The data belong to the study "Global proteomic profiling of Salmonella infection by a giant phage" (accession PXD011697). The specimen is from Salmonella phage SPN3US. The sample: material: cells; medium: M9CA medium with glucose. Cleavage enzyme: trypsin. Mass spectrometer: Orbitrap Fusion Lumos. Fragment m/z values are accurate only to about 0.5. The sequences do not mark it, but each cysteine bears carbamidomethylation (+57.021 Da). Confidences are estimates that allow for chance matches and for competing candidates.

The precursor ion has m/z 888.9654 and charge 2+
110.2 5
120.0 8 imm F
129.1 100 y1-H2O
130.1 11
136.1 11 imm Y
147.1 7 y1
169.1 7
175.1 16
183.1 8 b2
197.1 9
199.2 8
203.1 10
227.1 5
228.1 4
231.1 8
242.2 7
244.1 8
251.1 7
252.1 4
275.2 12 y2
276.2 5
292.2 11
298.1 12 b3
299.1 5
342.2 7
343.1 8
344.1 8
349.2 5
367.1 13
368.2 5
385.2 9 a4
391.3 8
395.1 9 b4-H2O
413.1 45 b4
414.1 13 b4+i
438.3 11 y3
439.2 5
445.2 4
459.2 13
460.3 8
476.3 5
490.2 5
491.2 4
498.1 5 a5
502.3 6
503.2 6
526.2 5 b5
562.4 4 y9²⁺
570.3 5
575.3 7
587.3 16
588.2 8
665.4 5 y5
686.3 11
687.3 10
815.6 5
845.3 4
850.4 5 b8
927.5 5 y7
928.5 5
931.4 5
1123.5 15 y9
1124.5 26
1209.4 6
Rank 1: (pyro)-QADDLKPVFDQVYKK (very strong, 99%)
Chemical formula: C82H125N19O25 | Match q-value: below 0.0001 | Measured neutral mass: 1775.916 Da